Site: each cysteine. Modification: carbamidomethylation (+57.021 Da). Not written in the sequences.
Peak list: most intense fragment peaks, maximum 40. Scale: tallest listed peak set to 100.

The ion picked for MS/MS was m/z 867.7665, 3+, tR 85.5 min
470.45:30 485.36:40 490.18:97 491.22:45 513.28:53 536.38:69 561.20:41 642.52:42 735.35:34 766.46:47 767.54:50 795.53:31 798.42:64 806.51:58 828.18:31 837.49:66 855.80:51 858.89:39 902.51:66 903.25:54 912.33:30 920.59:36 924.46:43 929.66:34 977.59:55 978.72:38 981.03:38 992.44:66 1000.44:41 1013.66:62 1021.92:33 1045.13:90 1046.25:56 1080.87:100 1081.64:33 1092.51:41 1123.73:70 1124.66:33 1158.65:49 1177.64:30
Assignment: AYAAAIEQATSVFWN[Deamidated]GPMGVFEIK [medium, 80%]
Observed mass: 2600.278 Da
Ion assignments: {"y4": 536.38, "y8": 920.59, "y9 +G": 977.59, "y10 +N[Deamidated]": 1092.51, "y14++": 806.51, "b6": 561.20, "y9 iso1": 978.72}

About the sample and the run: Taxonomy: Cutibacterium granulosum DSM 20700. The protease here was trypsin. Fragment spectra were generated by CID and measured on Orbitrap Fusion Lumos. Fragments were measured at unit resolution, so match them within 0.5 m/z.